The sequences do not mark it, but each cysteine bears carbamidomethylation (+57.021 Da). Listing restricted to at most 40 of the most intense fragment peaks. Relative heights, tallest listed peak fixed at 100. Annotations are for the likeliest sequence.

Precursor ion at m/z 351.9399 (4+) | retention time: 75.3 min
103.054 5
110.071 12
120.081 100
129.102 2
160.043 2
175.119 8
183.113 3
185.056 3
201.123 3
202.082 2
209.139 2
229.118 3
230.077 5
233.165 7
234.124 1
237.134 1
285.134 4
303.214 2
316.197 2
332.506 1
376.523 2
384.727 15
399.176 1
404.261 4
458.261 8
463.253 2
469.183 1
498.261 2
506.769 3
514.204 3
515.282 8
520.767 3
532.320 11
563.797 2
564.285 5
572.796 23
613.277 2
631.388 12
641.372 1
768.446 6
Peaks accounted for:
  110.071 immonium H
  120.081 immonium F
  175.119 y1
  201.123 int. LD-CO
  202.082 int. DN-CO
  209.139 int. HV-CO
  229.118 int. LD
  230.077 int. DN
  233.165 a2
  237.134 int. HV
  285.134 int. FH
  303.214 y2
  316.197 y5++
  384.727 y6++
  399.176 int. NFH
  404.261 y3
  458.261 y7++
  506.769 y8-NH3++
  514.204 int. DNFH
  515.282 y8++
  532.320 y4
  564.285 y9-NH3++
  572.796 y9++
  631.388 y5
  768.446 y6
First choice: FLDNFHVQTKR
Estimated probability: 0.99
PTMs: none | Elemental formula: C64H97N19O17 | Matched intensity: 89% | Cleavages seen: 9 of 10

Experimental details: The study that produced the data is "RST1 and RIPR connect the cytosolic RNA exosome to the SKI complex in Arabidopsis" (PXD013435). Organism of origin: Arabidopsis thaliana. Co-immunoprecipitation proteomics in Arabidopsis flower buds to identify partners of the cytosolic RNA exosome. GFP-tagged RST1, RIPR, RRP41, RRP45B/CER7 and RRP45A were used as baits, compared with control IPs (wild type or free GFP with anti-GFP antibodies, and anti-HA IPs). Sample details: strain: Col-0; material: flower buds. enzyme=trypsin. The mass spectrometer was Q Exactive.